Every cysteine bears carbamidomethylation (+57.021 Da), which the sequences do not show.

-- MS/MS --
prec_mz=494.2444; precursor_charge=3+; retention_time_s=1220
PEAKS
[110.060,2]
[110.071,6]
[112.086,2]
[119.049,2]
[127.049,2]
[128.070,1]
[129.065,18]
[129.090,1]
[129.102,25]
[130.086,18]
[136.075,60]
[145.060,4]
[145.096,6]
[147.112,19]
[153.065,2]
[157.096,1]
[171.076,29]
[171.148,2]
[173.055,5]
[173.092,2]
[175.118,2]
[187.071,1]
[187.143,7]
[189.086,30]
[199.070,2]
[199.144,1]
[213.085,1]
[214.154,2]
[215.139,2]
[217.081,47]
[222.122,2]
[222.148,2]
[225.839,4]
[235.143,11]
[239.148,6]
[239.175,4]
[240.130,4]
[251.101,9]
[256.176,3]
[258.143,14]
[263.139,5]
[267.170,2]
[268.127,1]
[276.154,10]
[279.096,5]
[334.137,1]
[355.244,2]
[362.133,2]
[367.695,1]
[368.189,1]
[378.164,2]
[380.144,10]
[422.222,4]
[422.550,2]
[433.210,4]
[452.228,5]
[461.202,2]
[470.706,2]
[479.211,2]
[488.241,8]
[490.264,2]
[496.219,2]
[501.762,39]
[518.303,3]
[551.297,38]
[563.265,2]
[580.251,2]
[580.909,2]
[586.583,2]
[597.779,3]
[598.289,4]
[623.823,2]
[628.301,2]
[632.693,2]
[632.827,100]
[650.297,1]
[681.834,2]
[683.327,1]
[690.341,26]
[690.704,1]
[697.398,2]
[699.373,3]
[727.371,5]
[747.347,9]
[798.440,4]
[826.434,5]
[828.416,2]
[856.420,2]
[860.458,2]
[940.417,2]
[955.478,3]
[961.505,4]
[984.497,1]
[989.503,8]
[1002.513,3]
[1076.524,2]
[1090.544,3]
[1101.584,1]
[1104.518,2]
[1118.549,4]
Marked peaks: immonium R-NH3 = 112.086, y1-H2O = 129.102, y1-NH3 = 130.086, immonium Y = 136.075, y1 = 147.112, int(VV-CO) = 171.148, int(GE) = 187.071, a2 = 189.086, b2-H2O = 199.070, int(VV) = 199.144, b2 = 217.081, int(YV-CO) = 235.143, int(DY-CO) = 251.101, int(VR) = 256.176, y2-H2O = 258.143, int(YV) = 263.139, y2 = 276.154, int(DY) = 279.096, int(VVR) = 355.244, b3-H2O = 362.133, b6 2+ = 367.695, int(DYV) = 378.164, b3 = 380.144, y11 3+ = 422.222, y8 2+ = 452.228, b4-H2O = 461.202, b4 = 479.211, precursor-H2O 3+ = 488.241, y9 2+ = 501.762, int(YVVR) = 518.303, y10 2+ = 551.297, y5 = 563.265, y11-H2O 2+ = 623.823, y11 2+ = 632.827, y6 = 650.297, y12-NH3 2+ = 681.834, y12 2+ = 690.341, y7 = 747.347, y9 = 1002.513, b10 = 1076.524, y10 = 1101.584
Plausible peptides:
  TDYVVRPSTGEEK	0.99
Modifications: none; Chemical formula: C63H101N17O24; Precursor mass error: -6.2 ppm; Bonds covered: 11 of 12; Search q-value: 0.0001; From protein: Nuclear factor related to kappa-B-binding protein (NFRKB, Q6P4R8); Residues: 506-518; Precursor neutral mass: 1479.711 Da; Order taken from the database: T9-G10

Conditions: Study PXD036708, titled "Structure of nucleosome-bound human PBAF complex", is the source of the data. Taxonomy: Homo sapiens. The sample: strain: Expi293F; material: purified recombinant PBAF complex bound to acetylated nucleosome; treatment: DSS cross-linking with ADP-BeF3. Protein cleavage by trypsin. Fragmentation by HCD; spectra measured on Q Exactive.